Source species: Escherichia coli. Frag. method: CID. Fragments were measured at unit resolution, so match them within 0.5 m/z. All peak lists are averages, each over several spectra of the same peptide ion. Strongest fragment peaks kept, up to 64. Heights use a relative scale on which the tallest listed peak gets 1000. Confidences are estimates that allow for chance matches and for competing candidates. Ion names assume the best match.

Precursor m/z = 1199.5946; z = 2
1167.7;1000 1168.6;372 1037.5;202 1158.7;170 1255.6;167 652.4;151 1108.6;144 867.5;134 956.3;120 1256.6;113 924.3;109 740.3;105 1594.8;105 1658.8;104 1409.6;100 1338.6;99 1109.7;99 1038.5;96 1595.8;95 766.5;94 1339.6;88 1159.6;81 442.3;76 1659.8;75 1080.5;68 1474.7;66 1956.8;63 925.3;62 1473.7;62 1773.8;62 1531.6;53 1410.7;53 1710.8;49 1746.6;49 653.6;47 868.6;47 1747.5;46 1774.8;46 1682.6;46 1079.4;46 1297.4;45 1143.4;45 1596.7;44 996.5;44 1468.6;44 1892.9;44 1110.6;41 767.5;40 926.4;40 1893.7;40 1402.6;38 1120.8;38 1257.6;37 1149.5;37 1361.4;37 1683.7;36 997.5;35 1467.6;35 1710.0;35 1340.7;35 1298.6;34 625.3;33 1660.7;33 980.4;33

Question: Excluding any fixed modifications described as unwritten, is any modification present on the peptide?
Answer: Yep: oxidation on M11.

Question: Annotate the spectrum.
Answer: y4 at 442.3 | b6 at 625.3 | y6 at 652.4 | y6 13C at 653.6 | b7 at 740.3 | y7 at 766.5 | y7 13C at 767.5 | y8 at 867.5 | y8 13C at 868.6 | y18^2+ at 956.3 | b10 at 996.5 | b10 13C at 997.5 | y10 at 1037.5 | y10 13C at 1038.5 | y11 at 1108.6 | y11 13C at 1109.7 | b11 at 1143.4 | y12 at 1255.6 | y12 13C at 1256.6 | y13 at 1402.6 | y14 at 1473.7 | y14 13C at 1474.7 | b15 at 1531.6 | y16 at 1658.8 | y16 13C at 1659.8 | y17 at 1773.8 | y17 13C at 1774.8 | y18-18 at 1892.9 | b19 at 1956.8

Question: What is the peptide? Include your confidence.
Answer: ASSIEHDGQAM[Oxidation]FAGLTNPLPVAR
Confidence: 99%
Competing matches: none found